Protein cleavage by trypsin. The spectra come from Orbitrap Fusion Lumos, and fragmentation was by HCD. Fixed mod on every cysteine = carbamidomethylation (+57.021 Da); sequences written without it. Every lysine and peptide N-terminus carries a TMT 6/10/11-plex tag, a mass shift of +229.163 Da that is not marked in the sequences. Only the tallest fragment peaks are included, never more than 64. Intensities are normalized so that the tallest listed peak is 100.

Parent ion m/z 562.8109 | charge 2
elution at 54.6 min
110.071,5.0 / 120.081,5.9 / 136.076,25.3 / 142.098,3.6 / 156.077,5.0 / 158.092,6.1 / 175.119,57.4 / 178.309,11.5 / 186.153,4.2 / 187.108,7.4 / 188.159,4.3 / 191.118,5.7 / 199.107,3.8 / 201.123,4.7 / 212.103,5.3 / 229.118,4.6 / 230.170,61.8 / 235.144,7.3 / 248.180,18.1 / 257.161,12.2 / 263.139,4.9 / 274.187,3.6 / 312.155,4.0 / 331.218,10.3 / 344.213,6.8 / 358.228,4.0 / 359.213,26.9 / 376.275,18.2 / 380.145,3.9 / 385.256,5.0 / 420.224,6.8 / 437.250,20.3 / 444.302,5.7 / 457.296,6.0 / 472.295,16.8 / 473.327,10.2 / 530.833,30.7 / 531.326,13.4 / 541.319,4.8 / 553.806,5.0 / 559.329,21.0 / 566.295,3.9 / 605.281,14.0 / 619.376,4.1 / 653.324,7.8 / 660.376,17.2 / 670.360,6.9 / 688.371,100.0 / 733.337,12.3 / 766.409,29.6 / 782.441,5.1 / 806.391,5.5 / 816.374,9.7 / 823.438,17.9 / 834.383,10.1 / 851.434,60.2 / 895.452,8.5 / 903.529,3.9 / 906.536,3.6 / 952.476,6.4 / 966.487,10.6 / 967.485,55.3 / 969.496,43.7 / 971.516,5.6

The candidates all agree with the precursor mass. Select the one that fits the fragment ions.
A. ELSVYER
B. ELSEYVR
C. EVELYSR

Choose B, ELSEYVR. Ion types: b and y; matched: 7 for A, 11 for B and 3 for C.

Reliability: almost certain, 99%
Fragment annotation: 136.076 -> imm(Y); 158.092 -> y(1)-17; 175.119 -> y(1); 201.123 -> int. LS; 230.170 -> whole tag; 235.144 -> int. YV-28; 257.161 -> y(2)-17; 263.139 -> int. YV; 274.187 -> y(2); 331.218 -> a(1); 359.213 -> b(1); 380.145 -> int. SEY; 420.224 -> y(3)-17; 437.250 -> y(3); 444.302 -> a(2); 472.295 -> b(2); 541.319 -> b(3)-18; 553.806 -> precursor-18^2+; 559.329 -> b(3); 566.295 -> y(4); 653.324 -> y(5); 660.376 -> a(4); 670.360 -> b(4)-18; 688.371 -> b(4); 766.409 -> y(6); 823.438 -> a(5); 851.434 -> b(5)